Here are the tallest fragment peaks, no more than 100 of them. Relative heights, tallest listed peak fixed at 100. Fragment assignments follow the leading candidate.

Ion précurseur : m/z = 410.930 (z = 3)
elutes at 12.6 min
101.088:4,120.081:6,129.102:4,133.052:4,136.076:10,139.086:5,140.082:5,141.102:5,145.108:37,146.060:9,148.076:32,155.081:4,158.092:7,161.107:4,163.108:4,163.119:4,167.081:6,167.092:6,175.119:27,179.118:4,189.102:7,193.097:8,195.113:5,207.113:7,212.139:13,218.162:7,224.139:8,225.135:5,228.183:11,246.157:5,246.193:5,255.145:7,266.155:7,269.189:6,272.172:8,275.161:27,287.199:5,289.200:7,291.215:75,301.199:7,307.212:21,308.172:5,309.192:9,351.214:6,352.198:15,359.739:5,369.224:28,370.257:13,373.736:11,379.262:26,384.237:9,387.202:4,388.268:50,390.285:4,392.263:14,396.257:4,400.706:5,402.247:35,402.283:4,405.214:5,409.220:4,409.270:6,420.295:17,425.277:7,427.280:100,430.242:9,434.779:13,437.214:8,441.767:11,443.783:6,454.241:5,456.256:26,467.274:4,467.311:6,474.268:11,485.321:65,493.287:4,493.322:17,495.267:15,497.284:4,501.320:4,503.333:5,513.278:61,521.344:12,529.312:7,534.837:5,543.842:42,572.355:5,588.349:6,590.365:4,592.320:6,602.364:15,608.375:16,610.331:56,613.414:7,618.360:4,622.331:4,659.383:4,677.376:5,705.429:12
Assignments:
y1: 291.215
y2: 388.268
y3: 485.321
y4++: 379.262
y5++: 443.783
y6++: 493.322
b1: 246.157
b3: 474.268
b4++: 373.736
y2-H2O: 370.257
y3-H2O: 467.311
y5-H2O++: 434.779
b3-H2O: 456.256
a1: 218.162
cleaved tag: 145.108
Top candidate: [iTRAQ4plex]-TVEK[iTRAQ4plex]PPK[iTRAQ4plex]
Posterior probability: 99%
Molecular formula: C48[13C]9H99N12[15N]3O14
Monoisotopic mass: 1229.7709 Da
Explained intensity: 28%
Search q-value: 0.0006
Measured neutral mass: 1229.768 Da
Residues whose order the peaks leave open: none

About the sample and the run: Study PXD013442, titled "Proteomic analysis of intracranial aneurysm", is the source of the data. Origin (species): Homo sapiens. Sample details: material: brain vessel tissue; groups in itraq mix: control and three intracranial aneurysm subgroups (pooled). Protease for the digest: trypsin. Spectra were acquired by HCD fragmentation; the instrument was LTQ Orbitrap.